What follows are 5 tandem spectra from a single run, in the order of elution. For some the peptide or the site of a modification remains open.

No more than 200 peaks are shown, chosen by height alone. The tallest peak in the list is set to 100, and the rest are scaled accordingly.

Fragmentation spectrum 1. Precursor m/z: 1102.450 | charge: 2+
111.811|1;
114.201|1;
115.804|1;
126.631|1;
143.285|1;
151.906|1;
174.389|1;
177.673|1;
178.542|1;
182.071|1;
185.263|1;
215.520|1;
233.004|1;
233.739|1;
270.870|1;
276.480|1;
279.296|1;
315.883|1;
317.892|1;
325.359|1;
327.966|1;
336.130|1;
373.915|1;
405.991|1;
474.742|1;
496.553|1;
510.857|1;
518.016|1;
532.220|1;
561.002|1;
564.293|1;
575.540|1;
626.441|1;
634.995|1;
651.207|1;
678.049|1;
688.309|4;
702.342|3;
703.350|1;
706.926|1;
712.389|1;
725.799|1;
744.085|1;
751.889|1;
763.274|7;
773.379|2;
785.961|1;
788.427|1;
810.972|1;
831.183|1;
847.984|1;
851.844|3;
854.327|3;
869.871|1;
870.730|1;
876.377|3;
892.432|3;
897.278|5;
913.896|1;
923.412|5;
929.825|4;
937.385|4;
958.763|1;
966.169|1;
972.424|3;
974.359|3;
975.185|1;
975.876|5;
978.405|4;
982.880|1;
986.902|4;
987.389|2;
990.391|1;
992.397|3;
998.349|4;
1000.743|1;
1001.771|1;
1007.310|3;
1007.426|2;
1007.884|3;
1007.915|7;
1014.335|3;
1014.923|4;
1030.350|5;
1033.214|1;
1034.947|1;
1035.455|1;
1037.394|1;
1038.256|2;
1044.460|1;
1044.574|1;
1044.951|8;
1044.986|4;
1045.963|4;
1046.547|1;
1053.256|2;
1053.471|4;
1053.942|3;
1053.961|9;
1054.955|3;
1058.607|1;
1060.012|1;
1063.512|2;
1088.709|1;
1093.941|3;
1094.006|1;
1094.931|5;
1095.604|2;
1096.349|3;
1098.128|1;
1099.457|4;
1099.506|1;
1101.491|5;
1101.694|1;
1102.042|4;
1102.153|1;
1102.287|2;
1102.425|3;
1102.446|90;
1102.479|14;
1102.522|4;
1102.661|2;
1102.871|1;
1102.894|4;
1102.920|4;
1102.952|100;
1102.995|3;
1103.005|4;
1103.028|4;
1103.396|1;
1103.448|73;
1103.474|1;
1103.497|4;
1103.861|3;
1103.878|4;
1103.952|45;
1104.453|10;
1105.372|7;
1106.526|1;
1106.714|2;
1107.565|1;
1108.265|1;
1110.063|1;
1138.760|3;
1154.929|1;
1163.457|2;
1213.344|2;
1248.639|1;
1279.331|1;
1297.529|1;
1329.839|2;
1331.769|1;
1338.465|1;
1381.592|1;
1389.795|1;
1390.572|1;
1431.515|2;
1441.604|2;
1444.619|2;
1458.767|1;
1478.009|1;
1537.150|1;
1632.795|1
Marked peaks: y7 = 763.274; y13 = 1431.515; b7 = 702.342; b8 +A = 773.379; b19^2 = 1007.426; prec-NH3^2 = 1093.941; prec^2 = 1102.446; b7 13C = 703.350
Putative IDs:
1) ASKTAENATS(+79.97)GETLEENEAGD, probability 0.40
2) ASKTAENAT(+79.97)SGETLEENEAGD, probability 0.40
3) ASKTAENATSGET(+79.97)LEENEAGD, probability 0.05
The fragments leave the site open.

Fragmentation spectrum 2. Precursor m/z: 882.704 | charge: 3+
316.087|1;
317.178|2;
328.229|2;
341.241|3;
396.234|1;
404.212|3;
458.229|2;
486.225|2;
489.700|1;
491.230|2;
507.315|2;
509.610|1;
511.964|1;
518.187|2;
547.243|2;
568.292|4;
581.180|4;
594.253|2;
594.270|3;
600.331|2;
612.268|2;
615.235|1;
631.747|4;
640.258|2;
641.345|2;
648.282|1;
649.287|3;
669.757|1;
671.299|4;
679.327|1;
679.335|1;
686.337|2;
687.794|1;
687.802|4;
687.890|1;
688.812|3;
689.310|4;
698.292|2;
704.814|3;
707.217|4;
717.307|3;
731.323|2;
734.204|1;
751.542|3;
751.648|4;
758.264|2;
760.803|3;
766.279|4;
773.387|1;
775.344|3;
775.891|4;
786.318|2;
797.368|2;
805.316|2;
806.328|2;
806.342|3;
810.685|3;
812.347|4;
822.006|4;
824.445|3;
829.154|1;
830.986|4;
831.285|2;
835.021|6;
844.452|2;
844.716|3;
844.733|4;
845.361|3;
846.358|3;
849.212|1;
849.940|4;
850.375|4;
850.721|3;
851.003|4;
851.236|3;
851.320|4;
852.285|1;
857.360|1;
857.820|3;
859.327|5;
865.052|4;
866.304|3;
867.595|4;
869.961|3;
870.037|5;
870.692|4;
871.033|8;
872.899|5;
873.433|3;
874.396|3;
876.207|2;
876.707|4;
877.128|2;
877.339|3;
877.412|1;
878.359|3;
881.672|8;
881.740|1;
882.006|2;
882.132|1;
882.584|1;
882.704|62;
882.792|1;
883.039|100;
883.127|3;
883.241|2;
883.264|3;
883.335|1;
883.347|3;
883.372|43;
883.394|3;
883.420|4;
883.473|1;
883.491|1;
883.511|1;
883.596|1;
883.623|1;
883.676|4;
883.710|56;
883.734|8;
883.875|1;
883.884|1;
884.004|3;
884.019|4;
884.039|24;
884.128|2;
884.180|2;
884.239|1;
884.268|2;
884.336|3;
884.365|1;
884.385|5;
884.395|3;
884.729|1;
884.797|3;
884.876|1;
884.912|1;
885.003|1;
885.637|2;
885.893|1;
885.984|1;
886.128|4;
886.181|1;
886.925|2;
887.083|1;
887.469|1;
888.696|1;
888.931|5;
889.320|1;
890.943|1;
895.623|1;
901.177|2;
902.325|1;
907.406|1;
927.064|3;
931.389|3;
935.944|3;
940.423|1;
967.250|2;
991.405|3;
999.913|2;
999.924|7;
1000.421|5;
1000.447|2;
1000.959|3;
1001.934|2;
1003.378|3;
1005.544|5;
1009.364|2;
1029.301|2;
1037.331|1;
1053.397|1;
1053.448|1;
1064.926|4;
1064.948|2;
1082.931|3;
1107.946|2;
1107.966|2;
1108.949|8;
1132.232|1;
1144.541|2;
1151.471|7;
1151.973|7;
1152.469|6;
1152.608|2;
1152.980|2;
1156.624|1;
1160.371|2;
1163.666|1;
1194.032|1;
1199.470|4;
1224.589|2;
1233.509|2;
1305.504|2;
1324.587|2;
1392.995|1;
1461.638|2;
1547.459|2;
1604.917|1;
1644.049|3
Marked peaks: y6 = 600.331; y9 +HSS(+79.97) = 991.405; y13^2 = 687.802; y14 +S = 1461.638; y14^2 = 731.323; y17^2 +PVS = 872.899; y19^2 +SS(+79.97) = 999.924; b7 = 648.282; b9 +SS(+79.97) = 902.325; b22^2 = 1107.946; b23^2 +S = 1151.471; y18-H3PO4^2 = 907.406; b8-H2O = 717.307; b11-H3PO4 = 1000.447; b19-H2O^2 = 931.389; prec-H2O^3 = 876.707; prec^3 = 882.704; prec^3 13C = 883.039; y19^2 13C = 1000.421; b23^2 13C = 1151.973; b23^2 13C2 = 1152.469; b23^2 13C3 = 1152.980
Putative IDs:
1) GSSLSSESS(+79.97)PVSSPATNHSS(+79.97)PASTPK, probability 0.25
2) GSSLSSES(+79.97)SPVSSPATNHSS(+79.97)PASTPK, probability 0.10
3) GSSLSS(+79.97)ESSPVSSPATNHSS(+79.97)PASTPK, probability 0.10
4) GSSLSSESS(+79.97)PVSSPATNHS(+79.97)SPASTPK, probability 0.10
5) another sequence or form, probability 0.45
The fragments leave the site open.

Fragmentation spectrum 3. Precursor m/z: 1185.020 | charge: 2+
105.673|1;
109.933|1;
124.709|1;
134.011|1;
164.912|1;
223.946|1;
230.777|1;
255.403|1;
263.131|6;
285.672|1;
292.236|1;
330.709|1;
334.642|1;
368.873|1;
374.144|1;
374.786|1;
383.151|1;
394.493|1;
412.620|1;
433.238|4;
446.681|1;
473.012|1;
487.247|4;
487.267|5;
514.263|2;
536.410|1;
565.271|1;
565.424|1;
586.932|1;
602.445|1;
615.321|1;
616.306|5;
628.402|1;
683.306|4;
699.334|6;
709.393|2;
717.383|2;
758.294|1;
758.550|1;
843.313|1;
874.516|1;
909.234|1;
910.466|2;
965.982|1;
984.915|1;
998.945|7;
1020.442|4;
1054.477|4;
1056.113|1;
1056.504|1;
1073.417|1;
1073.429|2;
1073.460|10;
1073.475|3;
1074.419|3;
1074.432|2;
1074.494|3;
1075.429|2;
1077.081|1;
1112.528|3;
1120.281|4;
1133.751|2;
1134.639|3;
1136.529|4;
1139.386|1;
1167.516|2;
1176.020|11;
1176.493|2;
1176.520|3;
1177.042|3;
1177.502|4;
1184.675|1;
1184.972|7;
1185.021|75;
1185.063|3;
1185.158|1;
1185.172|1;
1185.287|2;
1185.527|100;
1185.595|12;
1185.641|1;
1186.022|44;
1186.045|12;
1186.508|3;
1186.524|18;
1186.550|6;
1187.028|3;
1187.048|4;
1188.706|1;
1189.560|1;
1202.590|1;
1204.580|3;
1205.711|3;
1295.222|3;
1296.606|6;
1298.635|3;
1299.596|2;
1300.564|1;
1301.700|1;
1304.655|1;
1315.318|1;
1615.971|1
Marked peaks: y4 = 433.238; y6 +LY = 709.393; y8 +NS = 910.466; y10 +SD = 1112.528; y12 +PS = 1296.606; b5 = 487.247; b6 +Q = 615.321; b9 +TNY(+79.97) = 1073.429; b7-NH3 = 699.334; prec-H2O^2 = 1176.020; prec-NH3^2 = 1176.493; prec^2 = 1185.021; prec-H2O^2 13C = 1176.520
Putative IDs:
1) SSAQLQTNY(+79.97)PSSDNSLYTNAK, probability 0.85
2) another sequence or form, probability 0.15
Modified residues: phosphorylation on Y9
Share of listed intensity explained: 25%
Bonds covered: 7 of 20

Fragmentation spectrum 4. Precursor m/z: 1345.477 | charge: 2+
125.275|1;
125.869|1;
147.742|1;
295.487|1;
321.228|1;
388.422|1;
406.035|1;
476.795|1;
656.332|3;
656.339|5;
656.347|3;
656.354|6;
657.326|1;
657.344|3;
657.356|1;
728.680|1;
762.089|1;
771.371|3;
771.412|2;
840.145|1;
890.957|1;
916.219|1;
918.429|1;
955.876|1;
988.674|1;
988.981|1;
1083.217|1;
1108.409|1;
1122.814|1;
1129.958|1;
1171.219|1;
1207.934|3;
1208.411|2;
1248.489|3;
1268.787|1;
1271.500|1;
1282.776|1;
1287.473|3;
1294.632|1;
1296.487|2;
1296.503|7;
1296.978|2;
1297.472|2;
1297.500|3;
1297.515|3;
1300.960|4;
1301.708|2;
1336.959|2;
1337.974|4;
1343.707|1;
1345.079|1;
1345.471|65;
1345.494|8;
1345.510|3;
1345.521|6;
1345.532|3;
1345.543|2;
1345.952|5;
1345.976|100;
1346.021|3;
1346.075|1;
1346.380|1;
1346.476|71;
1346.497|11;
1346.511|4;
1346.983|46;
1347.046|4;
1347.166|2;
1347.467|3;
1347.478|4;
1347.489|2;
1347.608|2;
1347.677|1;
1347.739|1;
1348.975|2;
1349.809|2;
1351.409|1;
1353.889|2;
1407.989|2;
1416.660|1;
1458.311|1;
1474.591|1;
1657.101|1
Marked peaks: y6 = 656.339; y7 +D = 771.371; y8 +F = 918.429; y11 +S(+79.97)EG = 1271.500; b10 = 1108.409; prec-H3PO4^2 = 1296.487; prec-NH3^2 = 1336.959; prec-H3PO4^2 13C = 1296.978; prec-H3PO4^2 13C2 = 1297.472
Putative IDs:
1) NYAGEEEEEGSGS(+79.97)S(+79.97)EGFDPPATDR, probability 0.25
2) NYAGEEEEEGS(+79.97)GSS(+79.97)EGFDPPATDR, probability 0.25
3) NY(+79.97)AGEEEEEGSGSS(+79.97)EGFDPPATDR, probability 0.10
4) another sequence or form, probability 0.40
The fragments leave the site open.

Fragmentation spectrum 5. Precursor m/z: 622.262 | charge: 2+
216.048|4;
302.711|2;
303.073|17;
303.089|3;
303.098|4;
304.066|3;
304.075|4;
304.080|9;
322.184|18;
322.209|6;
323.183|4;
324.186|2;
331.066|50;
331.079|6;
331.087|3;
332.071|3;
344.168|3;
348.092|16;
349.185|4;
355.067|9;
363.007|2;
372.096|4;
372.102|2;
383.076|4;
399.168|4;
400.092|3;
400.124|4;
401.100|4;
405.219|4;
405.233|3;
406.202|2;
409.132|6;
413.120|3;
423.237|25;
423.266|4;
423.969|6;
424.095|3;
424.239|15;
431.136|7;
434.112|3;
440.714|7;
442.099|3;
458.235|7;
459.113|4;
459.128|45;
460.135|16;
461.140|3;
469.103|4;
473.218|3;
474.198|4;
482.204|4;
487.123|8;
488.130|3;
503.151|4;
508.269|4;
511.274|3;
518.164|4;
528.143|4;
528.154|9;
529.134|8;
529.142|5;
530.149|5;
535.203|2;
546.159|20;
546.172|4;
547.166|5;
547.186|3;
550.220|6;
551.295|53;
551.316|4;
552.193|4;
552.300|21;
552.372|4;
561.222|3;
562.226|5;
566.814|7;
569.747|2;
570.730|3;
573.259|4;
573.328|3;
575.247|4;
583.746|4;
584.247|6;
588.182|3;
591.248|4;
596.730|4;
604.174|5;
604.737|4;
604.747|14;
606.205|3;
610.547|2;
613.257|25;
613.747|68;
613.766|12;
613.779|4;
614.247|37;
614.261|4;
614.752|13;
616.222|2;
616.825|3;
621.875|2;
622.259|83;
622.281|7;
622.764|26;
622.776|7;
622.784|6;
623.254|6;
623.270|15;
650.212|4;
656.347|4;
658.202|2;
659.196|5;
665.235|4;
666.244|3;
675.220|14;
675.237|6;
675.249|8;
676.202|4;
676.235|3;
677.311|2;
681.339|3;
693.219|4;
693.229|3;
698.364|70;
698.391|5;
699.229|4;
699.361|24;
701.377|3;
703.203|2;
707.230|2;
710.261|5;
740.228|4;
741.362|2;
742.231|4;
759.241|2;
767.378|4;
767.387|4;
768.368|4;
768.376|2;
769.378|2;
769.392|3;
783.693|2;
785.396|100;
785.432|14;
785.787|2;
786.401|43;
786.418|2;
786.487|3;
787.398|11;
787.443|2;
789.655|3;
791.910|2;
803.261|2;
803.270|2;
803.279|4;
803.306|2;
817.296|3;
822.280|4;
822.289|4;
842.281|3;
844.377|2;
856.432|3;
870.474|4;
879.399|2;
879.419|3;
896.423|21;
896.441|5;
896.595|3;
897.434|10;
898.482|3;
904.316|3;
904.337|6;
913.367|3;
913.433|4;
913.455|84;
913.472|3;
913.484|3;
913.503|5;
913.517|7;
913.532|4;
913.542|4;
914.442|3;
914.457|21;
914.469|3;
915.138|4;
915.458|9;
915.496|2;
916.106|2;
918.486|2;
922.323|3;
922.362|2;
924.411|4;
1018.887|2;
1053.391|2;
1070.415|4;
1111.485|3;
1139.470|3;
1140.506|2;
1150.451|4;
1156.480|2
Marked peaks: y2 +FR = 322.184; y3 +T = 423.237; y4 +Q = 551.295; y5 +F = 698.364; y6 +S = 785.396; y7 +Q = 913.455; y8 +Y(+79.97) = 1156.480; b2 +SY(+79.97) = 331.066; b3 +Q = 459.128; b4 +S = 546.159; b5 +F = 693.229; y3-H2O = 405.219; y5-NH3 = 681.339; y6-H2O = 767.387; y6-NH3 = 768.368; y7-NH3 = 896.423; y8-NH3 = 1139.470; y8-H2O^2 = 569.747; b3-NH3 = 442.099; b4-H2O = 528.154; b4-NH3 = 529.134; b5-H2O = 675.220; b5-NH3 = 676.202; b6-H2O = 803.279; b7-H2O = 904.316; a2 = 303.073; a3 = 431.136; a4 = 518.164; a5 = 665.235; prec-H2O^2 = 613.257; prec-NH3^2 = 613.747; prec^2 = 622.259; int Y(+79.97)Q = 372.096; b2 13C = 332.071; b3 13C = 460.135; b3 13C2 = 461.140; b4 13C = 547.166; y4 13C = 552.300; prec-NH3^2 13C = 614.247; prec-NH3^2 13C2 = 614.752; prec^2 13C = 622.764; a5 13C = 666.244; y5 13C = 699.361; y6-NH3 13C = 769.378; y6 13C = 786.401; y6 13C2 = 787.398; y7-NH3 13C = 897.434
Putative IDs:
1) SY(+79.97)QSFQTFR, probability 0.99
Modified residues: phosphorylation on Y2
Share of listed intensity explained: 60%
Bonds covered: 7 of 8

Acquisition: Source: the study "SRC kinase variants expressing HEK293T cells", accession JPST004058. The specimen is from Homo sapiens. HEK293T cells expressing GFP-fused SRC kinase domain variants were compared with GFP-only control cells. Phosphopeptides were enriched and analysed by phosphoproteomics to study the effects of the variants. Sample details: strain: HEK293T; material: cell lysate; extract: TiO2 phosphopeptide enrichment. Digestion was done with trypsin.